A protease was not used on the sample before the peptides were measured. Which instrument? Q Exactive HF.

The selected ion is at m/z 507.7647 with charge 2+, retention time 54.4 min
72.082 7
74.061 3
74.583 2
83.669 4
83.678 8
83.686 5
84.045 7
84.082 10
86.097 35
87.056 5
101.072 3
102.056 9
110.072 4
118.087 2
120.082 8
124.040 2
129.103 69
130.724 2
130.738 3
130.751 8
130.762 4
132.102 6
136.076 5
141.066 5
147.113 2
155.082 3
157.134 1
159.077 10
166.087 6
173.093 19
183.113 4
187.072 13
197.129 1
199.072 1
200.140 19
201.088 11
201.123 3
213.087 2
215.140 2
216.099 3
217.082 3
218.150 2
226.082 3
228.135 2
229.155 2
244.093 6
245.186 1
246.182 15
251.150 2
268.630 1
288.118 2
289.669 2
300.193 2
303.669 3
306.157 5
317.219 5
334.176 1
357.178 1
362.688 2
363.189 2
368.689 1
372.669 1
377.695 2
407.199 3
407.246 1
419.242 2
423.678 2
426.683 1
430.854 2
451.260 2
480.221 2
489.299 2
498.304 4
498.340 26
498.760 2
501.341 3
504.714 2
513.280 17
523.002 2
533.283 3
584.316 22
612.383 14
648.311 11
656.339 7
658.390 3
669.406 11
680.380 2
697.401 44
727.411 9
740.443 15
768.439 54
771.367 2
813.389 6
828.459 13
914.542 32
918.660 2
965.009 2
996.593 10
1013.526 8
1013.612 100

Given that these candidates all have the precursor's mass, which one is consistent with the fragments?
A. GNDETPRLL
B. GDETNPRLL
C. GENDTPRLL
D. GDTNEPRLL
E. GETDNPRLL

E
Matched fragment ions of the b and y series: 4 for A, 4 for B, 6 for C, 3 for D and 8 for E.

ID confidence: high
Fragment matches: 132.102 -> y(1)+, 245.186 -> y(2)+, 498.340 -> y(4)+, 612.383 -> y(5)+, 727.411 -> y(6)+, 828.459 -> y(7)+, 187.072 -> b(2)+, 288.118 -> b(3)+, 159.077 -> a(2)+, 498.760 -> precursor-H2O++, 74.061 -> imm. T, 84.045 -> imm. E-H2O, 86.097 -> imm. L/I, 87.056 -> imm. N, 102.056 -> imm. E